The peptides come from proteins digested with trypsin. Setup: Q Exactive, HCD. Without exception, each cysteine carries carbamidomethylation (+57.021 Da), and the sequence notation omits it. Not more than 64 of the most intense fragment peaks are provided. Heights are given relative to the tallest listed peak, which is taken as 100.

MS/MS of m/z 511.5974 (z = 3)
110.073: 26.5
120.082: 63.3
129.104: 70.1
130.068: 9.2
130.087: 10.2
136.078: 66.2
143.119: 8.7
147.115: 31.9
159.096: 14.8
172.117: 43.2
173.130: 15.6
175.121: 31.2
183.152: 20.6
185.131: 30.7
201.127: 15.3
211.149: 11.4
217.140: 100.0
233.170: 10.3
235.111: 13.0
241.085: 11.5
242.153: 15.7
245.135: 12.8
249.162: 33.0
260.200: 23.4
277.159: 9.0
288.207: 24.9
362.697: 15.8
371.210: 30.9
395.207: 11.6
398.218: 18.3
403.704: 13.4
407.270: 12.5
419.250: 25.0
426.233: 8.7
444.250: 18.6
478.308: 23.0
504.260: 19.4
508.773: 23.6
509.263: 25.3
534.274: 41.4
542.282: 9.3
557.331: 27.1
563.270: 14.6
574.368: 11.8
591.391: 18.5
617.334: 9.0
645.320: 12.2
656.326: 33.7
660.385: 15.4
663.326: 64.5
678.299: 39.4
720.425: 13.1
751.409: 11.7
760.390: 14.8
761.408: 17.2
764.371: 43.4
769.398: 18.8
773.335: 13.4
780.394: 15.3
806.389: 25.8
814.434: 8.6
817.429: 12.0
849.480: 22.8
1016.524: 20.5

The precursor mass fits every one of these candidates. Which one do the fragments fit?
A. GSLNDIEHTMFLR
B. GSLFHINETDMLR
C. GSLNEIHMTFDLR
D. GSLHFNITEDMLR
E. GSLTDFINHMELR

Answer: D

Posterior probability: 99%
Identified fragments: {"110.07": "imm(H)", "120.08": "imm(F)", "175.12": "y1", "288.21": "y2", "395.21": "b4", "419.25": "y3", "534.27": "y4", "542.28": "b5", "645.32": "y5-H2O", "656.33": "b6", "663.33": "y5", "751.41": "b7-H2O", "764.37": "y6", "769.40": "b7"}